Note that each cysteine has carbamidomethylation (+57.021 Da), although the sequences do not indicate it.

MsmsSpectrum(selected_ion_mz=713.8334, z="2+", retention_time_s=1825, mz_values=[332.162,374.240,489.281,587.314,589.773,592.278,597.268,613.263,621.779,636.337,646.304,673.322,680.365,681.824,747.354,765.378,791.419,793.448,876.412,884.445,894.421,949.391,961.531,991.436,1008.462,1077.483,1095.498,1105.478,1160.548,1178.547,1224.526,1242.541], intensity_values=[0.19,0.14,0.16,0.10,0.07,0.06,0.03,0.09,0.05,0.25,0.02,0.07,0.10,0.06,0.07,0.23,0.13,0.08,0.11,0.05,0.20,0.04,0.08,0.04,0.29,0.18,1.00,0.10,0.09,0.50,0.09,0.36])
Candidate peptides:
1. AIM[Oxidation]SNEEFDNLK	very strong, 99%
Modified residues: oxidation on M3
Chemical formula: C60H95N15O23S
Order not fixed by the main ion series: A1-I2, F8-D9, N10-K12
Labelled peaks: y3 374.240 | y5 636.337 | y6 765.378 | y7 894.421 | y8 1008.462 | y9 1095.498 | y10 1242.541 | b3 332.162 | y7-H2O 876.412 | y8-NH3 991.436 | y9-H2O 1077.483 | y10-H2O 1224.526 | y10-NH3++ 613.263

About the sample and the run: The origin of the sample is Arabidopsis thaliana. Sample details: strain: Col-0; time: 2.5 weeks growth; medium: soil, 16 hour photoperiod. Proteins were subjected to digestion with trypsin. The instrument in this experiment was Q Exactive.